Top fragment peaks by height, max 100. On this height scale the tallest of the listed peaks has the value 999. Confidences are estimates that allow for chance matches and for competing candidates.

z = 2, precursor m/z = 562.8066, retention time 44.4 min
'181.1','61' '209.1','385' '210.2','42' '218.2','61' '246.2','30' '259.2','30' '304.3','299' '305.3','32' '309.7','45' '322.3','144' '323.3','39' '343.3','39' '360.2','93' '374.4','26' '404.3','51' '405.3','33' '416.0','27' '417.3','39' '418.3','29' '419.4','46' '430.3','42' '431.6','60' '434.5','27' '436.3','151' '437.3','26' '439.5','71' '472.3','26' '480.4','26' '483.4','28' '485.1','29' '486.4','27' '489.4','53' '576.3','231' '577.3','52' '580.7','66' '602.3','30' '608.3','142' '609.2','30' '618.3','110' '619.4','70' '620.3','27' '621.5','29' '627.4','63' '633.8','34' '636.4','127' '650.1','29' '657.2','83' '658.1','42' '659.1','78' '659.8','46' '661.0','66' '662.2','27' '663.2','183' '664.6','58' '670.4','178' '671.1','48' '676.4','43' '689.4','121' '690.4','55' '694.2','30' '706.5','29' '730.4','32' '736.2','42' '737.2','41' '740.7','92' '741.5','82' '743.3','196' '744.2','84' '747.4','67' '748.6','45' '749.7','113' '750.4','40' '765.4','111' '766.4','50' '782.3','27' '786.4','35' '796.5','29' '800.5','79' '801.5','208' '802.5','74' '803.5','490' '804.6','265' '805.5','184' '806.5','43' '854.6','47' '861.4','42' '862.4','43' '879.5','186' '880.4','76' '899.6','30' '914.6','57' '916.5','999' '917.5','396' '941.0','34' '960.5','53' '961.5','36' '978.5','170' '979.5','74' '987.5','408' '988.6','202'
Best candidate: HALNISENVK
How sure: 0.99
Calculated mass: 1123.5986 Da | Share of listed intensity explained: 58% | Bond coverage: 9 of 9 | Source protein: Uncharacterized protein (Bd0691, Q6MPZ7) | Organism: Bdellovibrio bacteriovorus
Peak labels:
- 181.1: a2
- 209.1: b2
- 246.2: y2
- 304.3: b3-H2O
- 322.3: b3
- 360.2: y3
- 436.3: b4
- 437.3: b4 isotope
- 489.4: y4
- 576.3: y5
- 577.3: y5 isotope
- 618.3: b6-H2O
- 636.4: b6
- 689.4: y6
- 690.4: y6 isotope
- 747.4: b7-H2O
- 765.4: b7
- 766.4: b7 isotope
- 786.4: y7-NH3
- 803.5: y7
- 804.6: y7 isotope
- 862.4: b8-NH3
- 879.5: b8
- 880.4: b8 isotope
- 916.5: y8
- 917.5: y8 isotope
- 960.5: b9-H2O
- 978.5: b9
- 979.5: b9 isotope
- 987.5: y9
- 988.6: y9 isotope

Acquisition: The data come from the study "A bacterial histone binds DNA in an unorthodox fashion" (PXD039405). Proteins were subjected to digestion with trypsin. The data were collected using CID fragmentation. The fragment scans are low resolution (about ±0.5 m/z).